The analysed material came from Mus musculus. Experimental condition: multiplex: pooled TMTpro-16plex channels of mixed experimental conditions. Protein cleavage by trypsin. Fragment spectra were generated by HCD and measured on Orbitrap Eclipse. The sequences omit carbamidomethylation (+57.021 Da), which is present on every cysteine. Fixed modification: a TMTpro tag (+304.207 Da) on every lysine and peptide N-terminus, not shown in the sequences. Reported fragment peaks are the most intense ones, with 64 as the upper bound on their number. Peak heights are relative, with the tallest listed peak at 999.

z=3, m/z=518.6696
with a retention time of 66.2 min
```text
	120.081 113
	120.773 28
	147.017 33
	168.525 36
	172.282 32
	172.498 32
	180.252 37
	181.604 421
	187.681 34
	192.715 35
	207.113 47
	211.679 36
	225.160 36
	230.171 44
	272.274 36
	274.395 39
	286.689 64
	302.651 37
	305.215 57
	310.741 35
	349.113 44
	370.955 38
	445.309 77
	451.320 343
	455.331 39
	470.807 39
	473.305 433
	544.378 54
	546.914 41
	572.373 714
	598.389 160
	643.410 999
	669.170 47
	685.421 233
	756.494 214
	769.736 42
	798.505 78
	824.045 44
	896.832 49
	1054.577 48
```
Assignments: y1 +K (451.320); y2 +F (598.389); y3 +S (685.421); y4 +L (798.505); b2 +PA (473.305); b3 +V (572.373); b4 +A (643.410); b5 +I (756.494); a2 (445.309); a3 (544.378); imm. F (120.081); cleaved tag (305.215)
Candidate peptides:
1) PAVAILSFK (0.99)
Chemical formula: C62[13C]14H126N12[15N]4O17
Error: +2.0 ppm
Protein: WD repeat and HMG-box DNA-binding protein 1 (Wdhd1, P59328)
Location: 697-705
Species: Mus musculus
Order not shown by the fragments: P1-A2